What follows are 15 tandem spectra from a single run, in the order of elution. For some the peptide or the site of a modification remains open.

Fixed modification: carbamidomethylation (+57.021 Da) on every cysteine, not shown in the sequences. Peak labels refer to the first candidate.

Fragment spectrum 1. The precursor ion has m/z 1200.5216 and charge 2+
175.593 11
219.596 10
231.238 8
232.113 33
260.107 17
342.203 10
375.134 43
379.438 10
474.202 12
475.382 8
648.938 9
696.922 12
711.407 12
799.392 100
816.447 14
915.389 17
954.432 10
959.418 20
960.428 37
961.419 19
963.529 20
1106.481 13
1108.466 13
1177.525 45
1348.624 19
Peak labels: 799.392: y7, 959.418: y8 +C, 1106.481: y9 +F, 1177.525: y10 +A, 260.107: b2 +CV, 375.134: b3 +D, 474.202: b4 +V, 232.113: a2, 960.428: y8 13C
Sequence: CVDVDECATGIAFCPPGNVCR picked at isotope +3 (90%)
Mods: only the fixed ones
Matched intensity: 61%

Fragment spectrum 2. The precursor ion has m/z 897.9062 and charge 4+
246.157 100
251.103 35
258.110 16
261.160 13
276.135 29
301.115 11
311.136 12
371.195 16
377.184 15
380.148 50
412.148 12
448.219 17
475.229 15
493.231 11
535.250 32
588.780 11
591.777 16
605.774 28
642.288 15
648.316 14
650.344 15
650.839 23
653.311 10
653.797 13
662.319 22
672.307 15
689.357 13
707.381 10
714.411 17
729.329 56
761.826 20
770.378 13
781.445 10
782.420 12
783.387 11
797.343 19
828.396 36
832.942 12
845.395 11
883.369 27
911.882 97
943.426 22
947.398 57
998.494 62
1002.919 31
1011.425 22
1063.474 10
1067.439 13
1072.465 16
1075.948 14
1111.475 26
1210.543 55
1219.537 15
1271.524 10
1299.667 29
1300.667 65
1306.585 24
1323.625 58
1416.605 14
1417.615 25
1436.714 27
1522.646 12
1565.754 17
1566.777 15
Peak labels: 246.157: y2 +AR, 448.219: y4 +SD, 535.250: y5 +S, 672.307: y6 +H, 729.329: y7 +G, 828.396: y8 +V, 943.426: y9 +D, 1072.465: y10 +E, 1219.537: y11 +F, 1306.585: y12 +S, 1522.646: y14 +SE, 761.826: y14^2, 797.343: y15^2 +A, 883.369: y17^2 +GD, 911.882: y18^2 +G, 947.398: y19^2 +A, 1011.425: y20^2 +Q, 1075.948: y21^2 +E, 261.160: b2 +FL, 642.288: b5 +DEH, 1111.475: b10, 1210.543: b11 +V, 605.774: b11^2, 1323.625: b12 +L, 662.319: b12^2, 1436.714: b13 +L, 1565.754: b14 +E, 783.387: b14^2, 1417.615: y13-18, 1002.919: y20-17^2, 1067.439: y21-17^2, 653.311: b12-18^2, 258.110: EQ internal, 301.115: AGGD internal, 371.195: LEQ internal
Sequence: FLDEHPGGEEVLLEQAGGDASESFEDVGHSSDAR picked at isotope +2 (99%)
Mods: none
Matched intensity: 63%

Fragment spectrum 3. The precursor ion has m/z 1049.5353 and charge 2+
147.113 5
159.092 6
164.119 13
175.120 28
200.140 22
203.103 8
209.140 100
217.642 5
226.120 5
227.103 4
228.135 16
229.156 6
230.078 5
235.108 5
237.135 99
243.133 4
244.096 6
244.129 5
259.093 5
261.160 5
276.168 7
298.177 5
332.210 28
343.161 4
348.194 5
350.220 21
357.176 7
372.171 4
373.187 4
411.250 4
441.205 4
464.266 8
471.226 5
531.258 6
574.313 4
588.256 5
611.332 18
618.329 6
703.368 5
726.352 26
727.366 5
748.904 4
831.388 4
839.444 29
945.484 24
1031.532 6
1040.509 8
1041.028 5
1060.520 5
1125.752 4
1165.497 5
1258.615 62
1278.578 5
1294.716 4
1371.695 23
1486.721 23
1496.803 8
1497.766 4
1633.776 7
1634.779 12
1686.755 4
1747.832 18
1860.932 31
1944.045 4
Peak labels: 175.120: y1 +R, 411.250: y3 +VH, 574.313: y4 +Y, 945.484: y7 +IEE, 1060.520: y8 +D, 1258.615: y10 +PT, 1371.695: y11 +L, 1486.721: y12 +D, 1633.776: y13 +F, 1747.832: y14 +N, 1860.932: y15 +I, 237.135: b2 +HV, 350.220: b3 +I, 464.266: b4 +N, 611.332: b5 +F, 726.352: b6 +D, 839.444: b7 +L, 332.210: b3-18, 209.140: a2, 1040.509: parent-17^2, 200.140: IN-28 internal, 228.135: IN internal, 243.133: IE internal, 259.093: EE internal, 1634.779: y13 13C
Sequence: HVINFDLPTDIEEYVHR picked at isotope +1 (99%)
Mods: none
Matched intensity: 75%

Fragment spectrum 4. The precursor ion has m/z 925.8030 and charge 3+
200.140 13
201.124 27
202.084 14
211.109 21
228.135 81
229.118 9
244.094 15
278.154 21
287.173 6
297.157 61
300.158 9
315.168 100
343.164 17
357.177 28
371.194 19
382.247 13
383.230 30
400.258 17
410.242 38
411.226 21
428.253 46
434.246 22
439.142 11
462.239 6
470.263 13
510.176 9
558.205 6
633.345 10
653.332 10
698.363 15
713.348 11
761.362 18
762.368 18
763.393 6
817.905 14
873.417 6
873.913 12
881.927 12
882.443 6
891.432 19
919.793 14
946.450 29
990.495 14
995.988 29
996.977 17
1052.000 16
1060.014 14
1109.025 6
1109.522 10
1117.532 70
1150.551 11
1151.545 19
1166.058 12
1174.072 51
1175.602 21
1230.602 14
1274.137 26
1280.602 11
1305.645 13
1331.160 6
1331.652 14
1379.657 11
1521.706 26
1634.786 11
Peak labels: 278.154: y2 +MK, 434.246: y4 +GV, 633.345: y6 +AQ, 891.432: y8 +EE, 990.495: y9 +V, 1175.602: y11 +GK, 1521.706: y14 +GCE, 761.362: y14^2, 1634.786: y15 +L, 817.905: y15^2, 881.927: y16^2 +Q, 946.450: y17^2 +E, 995.988: y18^2 +V, 1060.014: y19^2 +Q, 1117.532: y20^2 +D, 1174.072: y21^2 +I, 1230.602: y22^2 +L, 1274.137: y23^2 +S, 1331.160: y24^2 +N, 228.135: b2 +IN, 315.168: b3 +S, 428.253: b4 +L, 873.417: y8-18, 1109.025: y20-17^2, 211.109: b2-17, 297.157: b3-18, 410.242: b4-18, 411.226: b4-17, 1305.645: b24-18^2, 200.140: a2, 287.173: a3, 400.258: a4, 919.793: parent-17^3, 201.124: SL internal, 202.084: NS internal, 229.118: ID internal, 244.094: DQ internal, 343.164: DQV internal, 357.177: IDQ internal, 371.194: EQL internal, 470.263: LIDQ internal, 1109.522: y20-17^2 13C, 1331.652: y24^2 13C
Sequence: INSLIDQVEQLGCEGKVEEAQGVMK picked at isotope +1 (99%)
Mods: only the fixed ones
Matched intensity: 80%

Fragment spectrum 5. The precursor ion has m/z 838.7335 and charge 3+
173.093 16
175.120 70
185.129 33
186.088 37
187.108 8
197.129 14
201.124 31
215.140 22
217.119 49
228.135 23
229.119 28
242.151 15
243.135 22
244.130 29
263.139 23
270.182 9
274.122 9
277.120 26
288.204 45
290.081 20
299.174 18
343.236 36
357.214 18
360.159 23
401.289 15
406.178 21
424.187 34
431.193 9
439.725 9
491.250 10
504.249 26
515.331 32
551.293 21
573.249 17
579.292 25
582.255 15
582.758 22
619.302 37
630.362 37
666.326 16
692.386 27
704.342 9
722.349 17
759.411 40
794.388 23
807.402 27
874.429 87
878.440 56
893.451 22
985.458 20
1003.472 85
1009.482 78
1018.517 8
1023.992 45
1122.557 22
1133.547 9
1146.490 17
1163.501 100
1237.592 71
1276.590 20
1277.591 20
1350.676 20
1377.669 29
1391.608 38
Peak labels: 175.120: y1 +R, 288.204: y2 +L, 401.289: y3 +L, 515.331: y4 +N, 630.362: y5 +D, 874.429: y7 +DE, 1003.472: y8 +E, 1163.501: y9 +C, 582.255: y9^2, 1276.590: y10 +L, 1391.608: y11 +D, 242.151: b2 +LQ, 579.292: b5 +EHA, 807.402: b7 +ID, 878.440: b8 +A, 439.725: b8^2, 1009.482: b9 +M, 1122.557: b10 +L, 1237.592: b11 +D, 619.302: b11^2, 1350.676: b12 +L, 985.458: y8-18, 573.249: y9-18^2, 551.293: a5, 185.129: AI internal, 201.124: ID-28 internal, 228.135: NL internal, 229.119: ID internal, 274.122: LC internal, 290.081: CE internal, 360.159: MLD internal, 582.758: y9^2 13C, 1277.591: y10 13C
Sequence: LQEHAIDAMLDLCEDEDNLLR picked at isotope +1 (99%)
Mods: only the fixed ones
Matched intensity: 63%

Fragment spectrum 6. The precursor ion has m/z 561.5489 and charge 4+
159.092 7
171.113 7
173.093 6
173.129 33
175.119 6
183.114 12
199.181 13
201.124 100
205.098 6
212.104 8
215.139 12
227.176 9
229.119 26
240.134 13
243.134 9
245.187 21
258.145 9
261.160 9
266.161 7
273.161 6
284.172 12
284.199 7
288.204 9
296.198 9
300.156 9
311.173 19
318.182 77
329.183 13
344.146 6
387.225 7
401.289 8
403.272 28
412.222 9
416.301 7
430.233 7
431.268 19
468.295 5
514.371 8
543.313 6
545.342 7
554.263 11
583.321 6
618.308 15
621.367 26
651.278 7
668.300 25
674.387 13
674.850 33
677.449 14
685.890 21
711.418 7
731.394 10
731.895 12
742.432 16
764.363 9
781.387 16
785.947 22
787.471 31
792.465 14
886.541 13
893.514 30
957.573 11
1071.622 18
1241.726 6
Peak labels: 284.172: y2 +HK, 468.295: y4 +AI, 583.321: y5 +D, 711.418: y6 +K, 618.308: y10^2, 674.850: y11^2 +L, 731.394: y12^2 +L, 212.104: b2 +NP, 554.263: b5 +NLD, 668.300: b6 +N, 781.387: b7 +L, 266.161: y2-18, 651.278: b6-17, 764.363: b7-17, 731.895: y12^2 13C
Sequence: NPNLDNLLLDDFFKDAIHK picked at isotope +1 (99%)
Mods: none
Matched intensity: 19%

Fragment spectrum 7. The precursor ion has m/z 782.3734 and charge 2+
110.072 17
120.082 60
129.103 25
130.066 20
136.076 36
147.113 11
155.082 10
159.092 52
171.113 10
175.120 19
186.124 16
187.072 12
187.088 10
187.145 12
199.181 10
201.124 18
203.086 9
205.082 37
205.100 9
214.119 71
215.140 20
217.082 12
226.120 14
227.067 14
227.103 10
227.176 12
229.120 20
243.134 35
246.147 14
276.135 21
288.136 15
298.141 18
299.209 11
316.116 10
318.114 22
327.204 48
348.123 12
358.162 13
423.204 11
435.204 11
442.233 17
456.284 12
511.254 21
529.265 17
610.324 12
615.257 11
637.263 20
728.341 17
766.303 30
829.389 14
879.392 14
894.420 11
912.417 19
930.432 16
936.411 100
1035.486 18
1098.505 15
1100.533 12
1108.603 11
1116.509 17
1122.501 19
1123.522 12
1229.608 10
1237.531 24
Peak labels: 175.120: y1 +R, 435.204: y3 +ME, 637.263: y5 +SD, 766.303: y6 +E, 879.392: y7 +I, 936.411: y8 +G, 1035.486: y9 +V, 1237.531: y11 +DS, 214.119: b2 +(carb)-GI, 327.204: b3 +L, 442.233: b4 +D, 529.265: b5 +S, 511.254: b5-18, 610.324: b6-18, 186.124: a2, 299.209: a3
Sequence: (carb)-GILDSVGIESDMER (85%)
Mods: carbamylation on the N-terminus
Matched intensity: 35%

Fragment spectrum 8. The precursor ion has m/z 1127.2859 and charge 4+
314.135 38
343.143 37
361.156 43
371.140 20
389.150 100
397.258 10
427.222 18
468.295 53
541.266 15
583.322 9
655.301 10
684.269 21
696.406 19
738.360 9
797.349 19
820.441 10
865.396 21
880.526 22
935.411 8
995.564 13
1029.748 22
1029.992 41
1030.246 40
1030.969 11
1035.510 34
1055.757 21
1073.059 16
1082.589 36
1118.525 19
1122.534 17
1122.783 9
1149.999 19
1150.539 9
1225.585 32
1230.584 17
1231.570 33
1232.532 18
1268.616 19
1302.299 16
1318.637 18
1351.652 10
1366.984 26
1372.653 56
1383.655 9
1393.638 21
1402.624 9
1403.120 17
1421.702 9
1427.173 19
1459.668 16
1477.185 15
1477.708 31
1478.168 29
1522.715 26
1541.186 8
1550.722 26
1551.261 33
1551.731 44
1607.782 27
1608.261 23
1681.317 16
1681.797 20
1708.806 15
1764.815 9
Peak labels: 397.258: y3 +HLK, 468.295: y4 +A, 583.322: y5 +D, 696.406: y6 +L, 880.526: y8 +AI, 995.564: y9 +D, 1082.589: y10 +S, 1035.510: y18^2, 1225.585: y22^2, 1318.637: y24^2 +SV, 1477.185: y27^2 +TSE, 1550.722: y28^2 +F, 1230.584: y33^3, 1551.731: b13, 1232.532: b33^3, 797.349: b7-18, 1122.534: parent-17^4, 427.222: PLDT internal, 1122.783: parent-17^4 13C
Sequence: MEPLDTQNNTFLFTSESVGEGHPDKMCDQISDAILDAHLK picked at isotope +2 (80%) or MEPLDTQNN(deam)TFLFTSESVGEGHPDKMCDQISDAILDAHLK picked at isotope +1 (5%)
A deamidated peptide is hard to tell from a heavier isotope of the unmodified one.

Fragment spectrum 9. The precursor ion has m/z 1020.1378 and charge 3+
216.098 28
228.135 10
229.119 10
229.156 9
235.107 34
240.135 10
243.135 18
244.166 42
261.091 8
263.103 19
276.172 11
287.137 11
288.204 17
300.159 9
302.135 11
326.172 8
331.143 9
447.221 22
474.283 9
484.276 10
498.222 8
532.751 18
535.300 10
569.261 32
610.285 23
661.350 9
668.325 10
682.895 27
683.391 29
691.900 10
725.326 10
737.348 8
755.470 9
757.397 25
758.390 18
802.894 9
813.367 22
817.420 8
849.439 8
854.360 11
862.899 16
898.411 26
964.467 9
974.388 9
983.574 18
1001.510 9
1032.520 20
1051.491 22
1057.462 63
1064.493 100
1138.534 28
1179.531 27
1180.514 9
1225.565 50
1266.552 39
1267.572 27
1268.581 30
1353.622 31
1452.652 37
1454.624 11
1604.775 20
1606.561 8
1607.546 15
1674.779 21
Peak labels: 447.221: y4, 610.285: y5 +Y, 854.360: y7 +ED, 1064.493: y9 +PL, 532.751: y9^2, 1179.531: y10 +D, 1266.552: y11 +S, 276.172: b2 +FK, 817.420: b7, 326.172: DPL internal
Sequence: FKEPPAFGPMCDLLWSDPLEDYGNEK picked at isotope +3 (90%)
Mods: only the fixed ones
Matched intensity: 21%

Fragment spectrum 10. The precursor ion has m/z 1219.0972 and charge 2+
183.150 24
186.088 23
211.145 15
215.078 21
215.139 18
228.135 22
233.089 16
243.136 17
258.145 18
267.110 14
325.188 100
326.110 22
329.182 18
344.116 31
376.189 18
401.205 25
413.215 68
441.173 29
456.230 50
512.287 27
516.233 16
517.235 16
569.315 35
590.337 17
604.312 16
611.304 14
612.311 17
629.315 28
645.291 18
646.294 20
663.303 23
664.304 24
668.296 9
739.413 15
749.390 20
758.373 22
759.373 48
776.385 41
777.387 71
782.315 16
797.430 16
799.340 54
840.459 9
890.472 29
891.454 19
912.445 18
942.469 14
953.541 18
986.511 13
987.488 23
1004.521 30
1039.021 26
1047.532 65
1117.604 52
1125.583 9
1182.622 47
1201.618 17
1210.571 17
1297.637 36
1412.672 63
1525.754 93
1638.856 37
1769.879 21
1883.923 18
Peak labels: 413.215: y3 +HEK, 512.287: y4 +V, 739.413: y6 +NL, 840.459: y7 +T, 953.541: y8 +L, 1125.583: y10 +GD, 1182.622: y11 +G, 1297.637: y12 +D, 1412.672: y13 +D, 1525.754: y14 +L, 1638.856: y15 +I, 1769.879: y16 +M, 1883.923: y17 +N, 942.469: y17^2, 1047.532: y19^2 +PL, 344.116: b3 +(carb)-DGQ, 441.173: b4 +P, 668.296: b6 +LN, 799.340: b7 +M, 258.145: y2-18, 1039.021: y19-17^2, 326.110: b3-18, 782.315: b7-17, 1210.571: parent-17^2, 183.150: PL-28 internal, 186.088: GQ internal, 211.145: PL internal, 215.139: LT internal, 228.135: LN internal, 267.110: HE internal, 325.188: PLN internal, 329.182: LTN internal, 456.230: PLNM internal, 569.315: PLNMI internal
Sequence: (carb)-DGQPLNMILDDGGDLTNLVHEK (30%)

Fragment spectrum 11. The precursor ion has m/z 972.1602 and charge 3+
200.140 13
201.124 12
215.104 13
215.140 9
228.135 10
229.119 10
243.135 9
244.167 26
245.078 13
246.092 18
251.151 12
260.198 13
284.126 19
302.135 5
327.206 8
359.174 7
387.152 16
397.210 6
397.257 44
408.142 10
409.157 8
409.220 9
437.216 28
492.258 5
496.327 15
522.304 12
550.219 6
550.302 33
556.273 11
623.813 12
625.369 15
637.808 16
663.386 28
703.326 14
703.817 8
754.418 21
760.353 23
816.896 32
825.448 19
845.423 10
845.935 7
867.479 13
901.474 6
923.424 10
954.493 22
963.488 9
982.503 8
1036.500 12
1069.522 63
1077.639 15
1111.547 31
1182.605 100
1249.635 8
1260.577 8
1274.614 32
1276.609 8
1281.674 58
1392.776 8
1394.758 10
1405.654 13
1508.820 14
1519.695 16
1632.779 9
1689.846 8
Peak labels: 260.198: y2 +LK, 397.257: y3 +H, 496.327: y4 +V, 625.369: y5 +E, 754.418: y6 +E, 825.448: y7 +A, 954.493: y8 +E, 1069.522: y9 +D, 1182.605: y10 +L, 1281.674: y11 +V, 1394.758: y12 +L, 243.135: b2 +IE, 437.216: b4 +GH, 550.302: b5 +I, 663.386: b6 +I, 867.479: b8 +GF, 982.503: b9 +D, 1111.547: b10 +E, 556.273: b10^2, 1274.614: b11 +Y, 637.808: b11^2, 1405.654: b12 +M, 703.326: b12^2, 1519.695: b13 +N, 760.353: b13^2, 1632.779: b14 +L, 816.896: b14^2, 1036.500: b18-17^2, 215.140: a2, 409.220: a4, 522.304: a5, 200.140: NL-28 internal, 201.124: LD-28 internal, 228.135: NL internal, 229.119: LD internal, 245.078: DE internal, 246.092: MN internal, 251.151: HI internal, 327.206: NLV internal, 359.174: MNL internal, 408.142: DEY internal, 409.157: YMN internal
Sequence: IEGHIIGFDEYMNLVLDEAEEVHLK picked at isotope +1 (99%)
Mods: none
Matched intensity: 79%

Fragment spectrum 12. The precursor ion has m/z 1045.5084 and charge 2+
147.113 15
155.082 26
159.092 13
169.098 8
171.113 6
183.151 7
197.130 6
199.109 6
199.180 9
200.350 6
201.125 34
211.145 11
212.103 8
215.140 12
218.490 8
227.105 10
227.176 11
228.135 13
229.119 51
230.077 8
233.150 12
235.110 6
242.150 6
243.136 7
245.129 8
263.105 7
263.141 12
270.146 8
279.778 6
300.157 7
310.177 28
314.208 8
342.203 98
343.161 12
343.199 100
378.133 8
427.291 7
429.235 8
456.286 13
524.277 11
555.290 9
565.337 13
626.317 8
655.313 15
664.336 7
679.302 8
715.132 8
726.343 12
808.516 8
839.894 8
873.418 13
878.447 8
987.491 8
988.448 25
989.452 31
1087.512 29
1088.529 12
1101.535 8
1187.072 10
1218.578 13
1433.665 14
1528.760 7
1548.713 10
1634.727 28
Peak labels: 147.113: y1 +K, 310.177: y2 +Y, 524.277: y4 +DV, 655.313: y5 +M, 726.343: y6 +A, 873.418: y7 +F, 988.448: y8 +D, 1087.512: y9 +V, 1634.727: y14, 229.119: b2 +LD, 342.203: b3 +L, 1548.713: b14-17, 201.125: a2, 314.208: a3, 199.180: LL-28 internal, 227.176: LL internal, 235.110: DF-28 internal, 263.105: DF internal, 263.141: VY internal, 429.235: DLLS internal, 989.452: y8 13C
Sequence: LDLLSNTNMVDFAMDVYK picked at isotope +1 (98%)
Mods: none
Matched intensity: 48%

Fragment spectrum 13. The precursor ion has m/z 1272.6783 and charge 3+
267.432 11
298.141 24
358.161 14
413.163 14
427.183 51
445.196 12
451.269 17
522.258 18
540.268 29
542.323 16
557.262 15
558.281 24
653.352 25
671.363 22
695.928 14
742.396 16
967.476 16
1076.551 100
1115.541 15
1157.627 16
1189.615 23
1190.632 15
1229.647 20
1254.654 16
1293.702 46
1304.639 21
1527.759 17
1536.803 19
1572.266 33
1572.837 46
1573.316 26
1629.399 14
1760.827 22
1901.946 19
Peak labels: 451.269: y3 +YIR, 1076.551: y10, 1189.615: y11 +I, 1304.639: y12 +D, 1293.702: y24^2, 358.161: b3 +ELD, 445.196: b4 +S, 558.281: b5 +L, 671.363: b6 +L, 742.396: b7 +A, 1527.759: y28-17^2, 427.183: b4-18, 540.268: b5-18, 653.352: b6-18
Sequence: ELDSLLADEQLSSCPVLILGNKIDIPGAVGEDYIR picked at isotope +3 (85%)
Mods: only the fixed ones
Matched intensity: 52%

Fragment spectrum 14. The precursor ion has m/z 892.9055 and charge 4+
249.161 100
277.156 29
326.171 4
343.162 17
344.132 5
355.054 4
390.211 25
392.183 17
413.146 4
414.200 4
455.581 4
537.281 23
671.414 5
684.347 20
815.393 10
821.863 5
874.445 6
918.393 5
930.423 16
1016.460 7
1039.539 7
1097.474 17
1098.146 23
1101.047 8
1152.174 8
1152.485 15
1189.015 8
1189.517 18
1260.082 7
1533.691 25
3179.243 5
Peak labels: 390.211: y4, 537.281: y5 +F, 684.347: y6 +F, 815.393: y7 +M, 930.423: y8 +D, 1533.691: y13, 1097.474: y32^3, 277.156: b2 +IY, 392.183: b3 +D, 1189.015: b24^2, 249.161: a2, 344.132: PMD internal, 1189.517: b24^2 13C
Sequence: IYDEGGEDAIKGGGEGGGFHSPMDIFDMFFGTGR picked at isotope +2 (90%)
Mods: none
Matched intensity: 69%

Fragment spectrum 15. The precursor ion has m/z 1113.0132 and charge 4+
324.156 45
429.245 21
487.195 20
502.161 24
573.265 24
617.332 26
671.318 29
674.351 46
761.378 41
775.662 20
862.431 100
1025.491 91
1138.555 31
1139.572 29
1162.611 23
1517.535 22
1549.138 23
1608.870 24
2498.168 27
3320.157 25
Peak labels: 429.245: y4, 617.332: y6 +ST, 674.351: y7 +G, 761.378: y8 +S, 862.431: y9 +T, 1025.491: y10 +Y, 1138.555: y11 +L, 1608.870: y15, 324.156: PPE internal, 502.161: PDEC internal
Sequence: LDIPLEEAMAEQ(deam)PDECPPEPMDSEDPLFLLYTSGSTGQPK picked at isotope +1 (50%) or LDIPLEEAMAEQPDECPPEPMDSEDPLFLLYTSGSTGQPK picked at isotope +2 (10%)
A deamidated peptide is hard to tell from a heavier isotope of the unmodified one.

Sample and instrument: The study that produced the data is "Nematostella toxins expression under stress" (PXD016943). The sample is from Nematostella vectensis. Conditions of this sample: material: whole polyps (3 females pooled); strain: North Carolina population; treatment: control (20 °C, normal conditions). Proteins were cut into peptides with trypsin. Instrument: Q Exactive; fragmentation: HCD.